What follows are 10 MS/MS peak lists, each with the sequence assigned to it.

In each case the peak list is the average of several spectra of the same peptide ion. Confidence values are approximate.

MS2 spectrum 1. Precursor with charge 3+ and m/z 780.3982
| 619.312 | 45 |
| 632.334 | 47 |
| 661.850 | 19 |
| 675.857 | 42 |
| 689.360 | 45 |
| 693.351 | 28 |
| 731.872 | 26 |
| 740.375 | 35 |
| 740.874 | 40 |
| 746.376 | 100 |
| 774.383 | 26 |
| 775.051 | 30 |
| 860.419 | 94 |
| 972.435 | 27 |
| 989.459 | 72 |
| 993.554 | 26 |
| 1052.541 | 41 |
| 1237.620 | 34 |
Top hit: EDPSLKPILDEIENGGPSAMVK
ID confidence: 90%
Also possible: none in contention
Calculated mass: 2338.1726 Da; Residues whose order the peaks leave open: E1-L9, D10-E11, P17-K22
Identified fragments:
619.312 b11++
632.334 y6
675.857 b12++
689.360 y7
731.872 b13-NH3++
740.375 b13++
740.874 b13++ isotope
746.376 y8
774.383 p-H2O+++
860.419 y9
972.435 y10-NH3
989.459 y10
993.554 b9
1237.620 b11

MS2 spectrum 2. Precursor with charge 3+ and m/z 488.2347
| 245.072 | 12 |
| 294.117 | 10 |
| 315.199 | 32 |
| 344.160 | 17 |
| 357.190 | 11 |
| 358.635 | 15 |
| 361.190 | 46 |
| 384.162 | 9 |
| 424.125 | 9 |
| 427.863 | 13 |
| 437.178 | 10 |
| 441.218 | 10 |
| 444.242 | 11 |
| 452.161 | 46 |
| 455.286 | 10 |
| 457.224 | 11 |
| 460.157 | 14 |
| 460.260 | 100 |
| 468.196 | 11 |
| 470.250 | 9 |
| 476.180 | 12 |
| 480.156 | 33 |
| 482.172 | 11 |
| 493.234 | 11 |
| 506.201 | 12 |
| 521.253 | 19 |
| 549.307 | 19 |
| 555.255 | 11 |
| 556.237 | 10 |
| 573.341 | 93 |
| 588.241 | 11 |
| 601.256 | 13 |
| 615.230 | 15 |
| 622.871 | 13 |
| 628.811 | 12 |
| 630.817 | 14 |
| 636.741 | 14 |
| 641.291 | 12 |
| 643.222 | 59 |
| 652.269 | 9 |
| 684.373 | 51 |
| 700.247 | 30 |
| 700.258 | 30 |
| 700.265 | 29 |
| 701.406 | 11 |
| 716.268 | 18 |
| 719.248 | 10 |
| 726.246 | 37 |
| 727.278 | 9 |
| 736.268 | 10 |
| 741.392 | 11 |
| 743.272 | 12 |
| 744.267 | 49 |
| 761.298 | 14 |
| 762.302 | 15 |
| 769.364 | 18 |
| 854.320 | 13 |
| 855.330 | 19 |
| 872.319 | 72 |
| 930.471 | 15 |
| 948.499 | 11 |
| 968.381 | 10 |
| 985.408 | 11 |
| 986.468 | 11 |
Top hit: EC(cam)AHYTQIVWR
ID confidence: 90%
Also possible: none in contention
Calculated mass: 1461.6823 Da; Residues whose order the peaks leave open: E1-T6, W10-R11
Identified fragments:
344.160 y2-NH3
361.190 y2
437.178 b7-NH3++
460.260 y3
480.156 b4-H2O
573.341 y4
643.222 b5-H2O
684.373 y5-NH3
701.406 y5
744.267 b6-H2O
762.302 b6
872.319 b7-H2O
948.499 y7-NH3
985.408 b8-H2O

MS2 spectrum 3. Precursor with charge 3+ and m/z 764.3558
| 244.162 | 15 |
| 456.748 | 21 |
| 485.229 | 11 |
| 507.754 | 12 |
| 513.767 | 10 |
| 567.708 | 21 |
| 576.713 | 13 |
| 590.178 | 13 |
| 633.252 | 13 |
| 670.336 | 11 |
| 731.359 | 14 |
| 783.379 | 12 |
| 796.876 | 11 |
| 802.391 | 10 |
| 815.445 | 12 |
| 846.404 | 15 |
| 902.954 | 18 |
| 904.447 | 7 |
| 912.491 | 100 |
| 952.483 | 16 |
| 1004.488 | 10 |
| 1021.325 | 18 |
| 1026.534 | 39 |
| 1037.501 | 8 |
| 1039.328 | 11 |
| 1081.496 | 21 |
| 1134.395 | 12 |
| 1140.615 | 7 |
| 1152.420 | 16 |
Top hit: GDQC(cam)ETC(cam)STLLNPTELIDPK
ID confidence: 90%
Also possible: none in contention
Calculated mass: 2290.0457 Da; Residues whose order the peaks leave open: G1-E5, T6-T9, T14-D18, P19-K20
Identified fragments:
244.162 y2
456.748 y8++
513.767 y9++
590.178 b5
815.445 y7
912.491 y8
1021.325 b9-H2O
1026.534 y9
1039.328 b9
1134.395 b10-H2O
1152.420 b10

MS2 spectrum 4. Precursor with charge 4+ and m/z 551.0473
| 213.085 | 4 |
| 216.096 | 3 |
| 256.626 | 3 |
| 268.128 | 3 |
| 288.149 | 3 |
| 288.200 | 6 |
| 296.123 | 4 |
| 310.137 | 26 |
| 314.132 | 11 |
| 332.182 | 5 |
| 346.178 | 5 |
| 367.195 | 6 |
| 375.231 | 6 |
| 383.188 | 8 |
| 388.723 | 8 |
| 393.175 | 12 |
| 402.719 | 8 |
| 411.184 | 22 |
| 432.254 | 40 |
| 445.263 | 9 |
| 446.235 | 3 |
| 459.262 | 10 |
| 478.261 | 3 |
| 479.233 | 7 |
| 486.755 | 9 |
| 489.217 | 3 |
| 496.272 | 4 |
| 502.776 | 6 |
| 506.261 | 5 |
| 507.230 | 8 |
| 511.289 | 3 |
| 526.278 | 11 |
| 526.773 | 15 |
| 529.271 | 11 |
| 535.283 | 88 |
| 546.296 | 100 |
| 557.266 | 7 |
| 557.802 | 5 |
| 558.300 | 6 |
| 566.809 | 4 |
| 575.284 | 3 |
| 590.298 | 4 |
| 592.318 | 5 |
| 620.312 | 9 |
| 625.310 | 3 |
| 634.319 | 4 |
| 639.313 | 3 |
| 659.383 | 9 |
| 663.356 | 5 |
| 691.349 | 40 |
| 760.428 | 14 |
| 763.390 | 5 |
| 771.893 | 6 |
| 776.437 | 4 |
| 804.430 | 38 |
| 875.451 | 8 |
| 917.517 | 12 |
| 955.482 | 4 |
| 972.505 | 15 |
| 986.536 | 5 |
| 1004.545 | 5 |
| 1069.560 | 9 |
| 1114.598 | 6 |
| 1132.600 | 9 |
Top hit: GGGPTHLAILSQPPDTINGSIR
ID confidence: 99%
Also possible: none in contention
Calculated mass: 2200.1600 Da; Species: Zea mays; Residues whose order the peaks leave open: G1-H6, I21-R22
Identified fragments:
213.085 internal PD
216.096 internal SQ
288.200 y2
296.123 internal PDT-H2O
310.137 internal PPD
314.132 internal PDT
346.178 b8++
375.231 y3
402.719 b9++
411.184 internal PPDT
432.254 y4
459.262 b10++
479.233 a6
486.755 y9++
489.217 b6-H2O
502.776 b11++
507.230 b6
526.278 y10-H2O++
526.773 y10-NH3++
529.271 y5-NH3
535.283 y10++
546.296 y5
557.802 b12-H2O++
558.300 b12-NH3++
566.809 b12++
590.298 y11-H2O++
592.318 a7
620.312 b7
634.319 y12-NH3++
659.383 y6
663.356 a8
691.349 b8
760.428 y7
763.390 b16-NH3++
771.893 b16++
776.437 a9
804.430 b9
875.451 y8
917.517 b10
955.482 y9-NH3
972.505 y9
986.536 b11-H2O
1004.545 b11
1069.560 y10
1114.598 b12-H2O
1132.600 b12

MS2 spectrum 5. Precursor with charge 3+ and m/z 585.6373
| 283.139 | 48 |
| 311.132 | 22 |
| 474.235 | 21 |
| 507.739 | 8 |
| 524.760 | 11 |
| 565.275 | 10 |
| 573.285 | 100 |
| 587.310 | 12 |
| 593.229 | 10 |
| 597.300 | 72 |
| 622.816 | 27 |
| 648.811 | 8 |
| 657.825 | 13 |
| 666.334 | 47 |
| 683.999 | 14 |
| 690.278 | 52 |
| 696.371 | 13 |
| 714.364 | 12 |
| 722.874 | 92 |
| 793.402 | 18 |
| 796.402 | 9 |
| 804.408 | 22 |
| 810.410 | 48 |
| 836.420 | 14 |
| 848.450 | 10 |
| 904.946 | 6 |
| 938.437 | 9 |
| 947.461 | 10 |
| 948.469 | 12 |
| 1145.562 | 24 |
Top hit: FYLSVPTHNVPTHSR
ID confidence: 99%
Also possible: none in contention
Calculated mass: 1753.8900 Da; Residues whose order the peaks leave open: P11-R15
Identified fragments:
283.139 a2
311.132 b2
474.235 y8++
524.760 y9++
573.285 y10++
597.300 y5
622.816 y11++
657.825 y12-NH3++
666.334 y12++
696.371 y6
714.364 y13-NH3++
722.874 y13++
804.408 y14++
810.410 y7
947.461 y8
1145.562 y10

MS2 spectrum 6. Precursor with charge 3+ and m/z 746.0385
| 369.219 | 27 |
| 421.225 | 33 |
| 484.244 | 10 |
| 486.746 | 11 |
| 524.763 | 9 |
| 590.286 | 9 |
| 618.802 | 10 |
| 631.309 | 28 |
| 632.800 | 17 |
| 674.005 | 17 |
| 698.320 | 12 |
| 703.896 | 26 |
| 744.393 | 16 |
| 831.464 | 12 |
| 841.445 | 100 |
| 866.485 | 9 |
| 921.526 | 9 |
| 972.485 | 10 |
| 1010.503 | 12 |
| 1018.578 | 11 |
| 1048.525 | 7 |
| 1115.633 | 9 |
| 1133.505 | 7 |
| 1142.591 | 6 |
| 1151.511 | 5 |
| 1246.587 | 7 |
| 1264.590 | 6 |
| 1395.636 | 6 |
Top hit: ESPGGPWHFVGLMPLFDPPR
ID confidence: 90%
Also possible: none in contention
Calculated mass: 2235.0935 Da; Residues whose order the peaks leave open: E1-S2, P3-V10, P18-R20
Identified fragments:
369.219 y3
421.225 y7++
484.244 y4
486.746 y8++
631.309 y5
632.800 b12++
674.005 y18+++
698.320 b13++
744.393 y6
841.445 y7
972.485 y8
1010.503 y18++
1133.505 b11-H2O
1142.591 y10
1151.511 b11
1246.587 b12-H2O
1264.590 b12
1395.636 b13

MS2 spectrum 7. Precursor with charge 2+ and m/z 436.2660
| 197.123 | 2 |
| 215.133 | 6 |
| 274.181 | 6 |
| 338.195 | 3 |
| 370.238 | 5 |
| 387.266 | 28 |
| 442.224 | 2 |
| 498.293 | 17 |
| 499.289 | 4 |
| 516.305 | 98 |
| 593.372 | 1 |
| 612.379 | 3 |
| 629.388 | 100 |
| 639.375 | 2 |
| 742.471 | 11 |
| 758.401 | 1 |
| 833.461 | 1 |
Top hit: ELIEIVR
ID confidence: 99%
Also possible: none in contention
Calculated mass: 870.5175 Da; Residues whose order the peaks leave open: V6-R7
Identified fragments:
215.133 a2
274.181 y2
370.238 y3-NH3
387.266 y3
498.293 y4-H2O
499.289 y4-H2O isotope
516.305 y4
629.388 y5
742.471 y6

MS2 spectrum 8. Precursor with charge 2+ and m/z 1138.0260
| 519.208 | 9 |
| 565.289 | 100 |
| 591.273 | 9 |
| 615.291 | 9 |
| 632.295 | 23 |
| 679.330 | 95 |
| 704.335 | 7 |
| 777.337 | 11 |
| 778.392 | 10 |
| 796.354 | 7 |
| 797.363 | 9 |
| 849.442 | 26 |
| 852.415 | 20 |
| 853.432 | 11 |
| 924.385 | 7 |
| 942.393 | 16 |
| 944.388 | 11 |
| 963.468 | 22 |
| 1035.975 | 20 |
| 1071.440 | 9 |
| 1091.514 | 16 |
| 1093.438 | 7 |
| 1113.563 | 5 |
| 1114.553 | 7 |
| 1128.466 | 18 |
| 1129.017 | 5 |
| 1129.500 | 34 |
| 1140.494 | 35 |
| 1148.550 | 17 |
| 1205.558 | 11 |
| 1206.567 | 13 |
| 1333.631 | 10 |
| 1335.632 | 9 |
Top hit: GFQEGLYM(ox)GAGGGANAVNPGYTK
ID confidence: 99%
Also possible: none in contention
Calculated mass: 2274.0375 Da; Species: Zea mays; Residues whose order the peaks leave open: G1-F2, Q3-G5, Y7-M8, G9-A10, G13-A14, P19-K23
Identified fragments:
519.208 b5
565.289 y5
632.295 b6
679.330 y6
777.337 b7-H2O
778.392 y7
849.442 y8
924.385 b8-H2O
942.393 b8
963.468 y9
1035.975 y21++
1091.514 y11
1129.017 p-H2O++
1129.500 p-NH3++
1148.550 y12
1205.558 y13
1206.567 y13 isotope
1333.631 y15

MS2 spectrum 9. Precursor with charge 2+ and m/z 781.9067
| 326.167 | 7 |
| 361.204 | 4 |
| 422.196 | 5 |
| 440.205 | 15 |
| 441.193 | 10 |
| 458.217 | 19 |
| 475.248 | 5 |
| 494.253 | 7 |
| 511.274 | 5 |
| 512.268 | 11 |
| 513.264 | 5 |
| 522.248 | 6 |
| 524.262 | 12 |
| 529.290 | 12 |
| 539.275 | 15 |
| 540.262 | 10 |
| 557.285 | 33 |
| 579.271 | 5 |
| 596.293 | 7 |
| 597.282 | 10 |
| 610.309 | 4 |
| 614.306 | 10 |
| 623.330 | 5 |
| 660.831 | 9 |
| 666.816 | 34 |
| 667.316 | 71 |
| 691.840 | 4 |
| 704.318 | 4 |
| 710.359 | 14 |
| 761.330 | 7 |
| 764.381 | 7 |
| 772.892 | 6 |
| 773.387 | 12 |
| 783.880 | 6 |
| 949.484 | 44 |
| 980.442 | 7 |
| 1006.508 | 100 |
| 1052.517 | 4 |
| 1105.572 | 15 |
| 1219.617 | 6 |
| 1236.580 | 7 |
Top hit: ELTNVGPAASVYDVK
ID confidence: 99%
Also possible: none in contention
Calculated mass: 1561.7988 Da; Residues whose order the peaks leave open: E1-L2, P7-A9, D13-K15
Identified fragments:
326.167 b3-H2O
361.204 y3
440.205 b4-H2O
441.193 b4-NH3
458.217 b4
475.248 y9++
524.262 y4
529.290 a5
539.275 b5-H2O
540.262 b5-NH3
557.285 b5
596.293 b6-H2O
597.282 b6-NH3
610.309 y12++
614.306 b6
623.330 y5
660.831 y13++
710.359 y6
764.381 b8-H2O
772.892 p-H2O++
773.387 p-NH3++
949.484 y9
1006.508 y10
1105.572 y11
1219.617 y12

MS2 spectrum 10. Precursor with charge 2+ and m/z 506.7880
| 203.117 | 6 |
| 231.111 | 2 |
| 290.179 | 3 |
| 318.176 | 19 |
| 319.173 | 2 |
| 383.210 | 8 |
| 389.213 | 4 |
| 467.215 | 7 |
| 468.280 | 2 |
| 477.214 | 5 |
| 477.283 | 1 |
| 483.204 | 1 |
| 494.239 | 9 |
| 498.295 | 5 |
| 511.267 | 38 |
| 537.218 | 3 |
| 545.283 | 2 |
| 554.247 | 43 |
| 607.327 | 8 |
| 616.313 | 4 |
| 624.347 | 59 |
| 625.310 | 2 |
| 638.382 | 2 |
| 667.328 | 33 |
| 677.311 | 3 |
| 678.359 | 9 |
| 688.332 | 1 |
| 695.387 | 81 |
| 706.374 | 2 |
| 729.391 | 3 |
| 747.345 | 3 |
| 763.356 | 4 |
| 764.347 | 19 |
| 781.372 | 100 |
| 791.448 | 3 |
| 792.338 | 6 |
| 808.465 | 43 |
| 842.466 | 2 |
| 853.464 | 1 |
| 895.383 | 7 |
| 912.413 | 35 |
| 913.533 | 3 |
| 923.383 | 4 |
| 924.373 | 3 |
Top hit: GFLALQAHR
ID confidence: 99%
Also possible: none in contention
Calculated mass: 1011.5614 Da; Residues whose order the peaks leave open: G1-F2, A7-R9
Identified fragments:
290.179 a3
318.176 b3
319.173 b3 isotope
383.210 y3
389.213 b4
494.239 y4-NH3
511.267 y4
607.327 y5-NH3
624.347 y5
678.359 y6-NH3
695.387 y6
791.448 y7-NH3
808.465 y7

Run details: Sample: Zea mays. MS/MS fragmentation: CID.